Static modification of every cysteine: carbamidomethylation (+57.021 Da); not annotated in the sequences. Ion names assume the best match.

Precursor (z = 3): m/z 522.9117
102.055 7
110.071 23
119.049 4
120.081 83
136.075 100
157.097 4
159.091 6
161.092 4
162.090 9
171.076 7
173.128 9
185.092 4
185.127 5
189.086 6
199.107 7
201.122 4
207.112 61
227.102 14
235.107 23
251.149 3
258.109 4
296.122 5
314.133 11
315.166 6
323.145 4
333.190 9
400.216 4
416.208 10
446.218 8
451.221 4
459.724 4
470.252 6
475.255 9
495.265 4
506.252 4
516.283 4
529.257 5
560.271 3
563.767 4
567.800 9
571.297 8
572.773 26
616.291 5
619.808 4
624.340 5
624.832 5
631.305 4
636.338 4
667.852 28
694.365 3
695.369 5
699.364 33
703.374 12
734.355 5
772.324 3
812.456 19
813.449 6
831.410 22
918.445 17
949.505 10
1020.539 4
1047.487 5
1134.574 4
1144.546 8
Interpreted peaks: 102.055 is immonium E; 110.071 is immonium H; 120.081 is immonium F; 136.075 is immonium Y; 157.097 is internal-SP-28; 159.091 is immonium W; 161.092 is internal-ST-28; 171.076 is internal-ST-18; 185.092 is internal-SP; 189.086 is internal-ST; 199.107 is internal-PE-28; 207.112 is a2; 227.102 is internal-PE; 235.107 is b2; 296.122 is internal-SPE-18; 314.133 is internal-SPE; 333.190 is y2; 416.208 is y6^2; 451.221 is y7-17^2; 459.724 is y7^2; 470.252 is y3; 563.767 is y9-18^2; 571.297 is y4; 572.773 is y9^2; 616.291 is y10^2; 734.355 is y5; 831.410 is y6; 918.445 is y7; 1047.487 is y8; 1144.546 is y9
Sequence: FSTSPESPYTHWK 99%
Molecular formula: C73H99N17O22
Monoisotopic mass: 1565.7151 Da
Source protein: Protein arginine N-methyltransferase 1 (PRMT1, Q99873)
Location: 301-313
Stretches of unproven order: F1-S2, W12-K13

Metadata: This one is from Homo sapiens. Subcellular fractionation (cytosol, nucleus, chromatin); SILAC light/medium/heavy mixed 1:1:1; methanol/chloroform precipitation; Lys-C/trypsin digestion; peptide fractionation into 12 fractions; EASY nLC-II C18 100 min gradient; Q Exactive top-10 HCD DDA. Recorded for this sample: material: cultured cells; method: SILAC triplex (light, medium, heavy), Q Exactive HCD DDA; mixed cell types: embryonic stem cells, embryonic stem cell-derived MSC, bone marrow-derived MSC; extract: chromatin-bound protein fraction; fraction: 8. The fragmentation method was HCD.